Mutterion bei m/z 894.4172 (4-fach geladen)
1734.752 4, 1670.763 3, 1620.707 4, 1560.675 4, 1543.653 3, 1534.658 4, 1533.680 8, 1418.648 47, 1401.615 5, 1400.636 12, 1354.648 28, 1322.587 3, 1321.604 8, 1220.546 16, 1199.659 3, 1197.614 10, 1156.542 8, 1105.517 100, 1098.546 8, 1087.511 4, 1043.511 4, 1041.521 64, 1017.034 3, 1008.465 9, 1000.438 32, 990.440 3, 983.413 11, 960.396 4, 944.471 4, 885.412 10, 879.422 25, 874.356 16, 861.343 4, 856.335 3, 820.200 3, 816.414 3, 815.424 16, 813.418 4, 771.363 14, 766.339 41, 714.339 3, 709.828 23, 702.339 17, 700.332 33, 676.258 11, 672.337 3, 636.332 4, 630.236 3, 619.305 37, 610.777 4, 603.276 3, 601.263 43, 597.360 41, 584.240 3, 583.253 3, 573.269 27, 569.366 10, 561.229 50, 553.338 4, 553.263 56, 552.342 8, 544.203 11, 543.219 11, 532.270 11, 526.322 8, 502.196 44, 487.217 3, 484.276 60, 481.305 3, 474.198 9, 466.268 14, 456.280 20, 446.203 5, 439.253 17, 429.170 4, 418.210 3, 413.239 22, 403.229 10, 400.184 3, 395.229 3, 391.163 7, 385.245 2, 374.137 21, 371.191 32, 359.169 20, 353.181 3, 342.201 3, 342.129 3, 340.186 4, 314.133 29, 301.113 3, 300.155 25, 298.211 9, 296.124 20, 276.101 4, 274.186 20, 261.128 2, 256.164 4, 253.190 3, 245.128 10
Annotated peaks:
- 274.186: y2
- 403.229: y3
- 532.270: y4
- 619.305: y5
- 766.339: y6
- 879.422: y7
- 1008.465: y8
- 1105.517: y9
- 553.263: y9(2+)
- 1220.546: y10
- 610.777: y10(2+)
- 1321.604: y11
- 1418.648: y12
- 709.828: y12(2+)
- 1533.680: y13
- 1620.707: y14
- 1734.752: y15
- 256.164: b3
- 371.191: b4
- 484.276: b5
- 597.360: b6
- 1098.546: b10
- 1197.614: b11
- 702.339: y6-64
- 815.424: y7-64
- 944.471: y8-64
- 1041.521: y9-64
- 1087.511: y9-18
- 1156.542: y10-64
- 1354.648: y12-64
- 1400.636: y12-18
- 1401.615: y12-17
- 353.181: b4-18
- 466.268: b5-18
- 456.280: a5
- 569.366: a6
- 245.128: int. PF
- 261.128: int. LM[+15.9949]
- 276.101: int. M[+15.9949]Q
- 296.124: int. DPT-18
- 300.155: int. LAD
- 301.113: int. AND
- 314.133: int. DPT
- 340.186: int. LPE
- 342.129: int. DPE
- 342.201: int. DLL
- 359.169: int. PFN
- 374.137: int. PEM[+15.9949]
- 400.184: int. VAND
- 413.239: int. LADL
- 439.253: int. DLLP
- 446.203: int. PFNS
- 474.198: int. NDPF
- 502.196: int. PEM[+15.9949]Q
- 561.229: int. PFNSD
- 601.263: int. PEM[+15.9949]QV
- 700.332: int. PEM[+15.9949]QVV
Top hit: ALADLLPEM[+15.9949]QVVANDPFNSDPTDPELM[+15.9949]SEEVR
Posterior probability: 0.99
Modified residues: oxidation on M9 and oxidation on M27 | Chemical formula: C152H240N38O57S2 | Precursor error: -2.6 ppm | Intensity explained: 81% | Backbone bonds with an ion: 20 of 31 | Stretches of unproven order: A1-A3, P7-Q10, V12-F17, V31-R32

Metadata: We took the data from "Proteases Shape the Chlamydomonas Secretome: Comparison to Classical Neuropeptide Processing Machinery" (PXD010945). The analysed material came from Chlamydomonas reinhardtii. Soluble secretome of mating Chlamydomonas reinhardtii gametes (plus and minus mixed) was analysed to find proteases and cleaved extracellular matrix proteins such as pherophorins. Proteins were fractionated by SDS-PAGE gel slices and identified by LC-MS/MS. Runs are replicate secretome preparations without a comparison between conditions. Sample conditions: material: soluble secretome of mating gametes; extract: SDS-PAGE gel slice, tryptic digest. Protease used: trypsin. Tandem mass spectra were obtained on Orbitrap Fusion.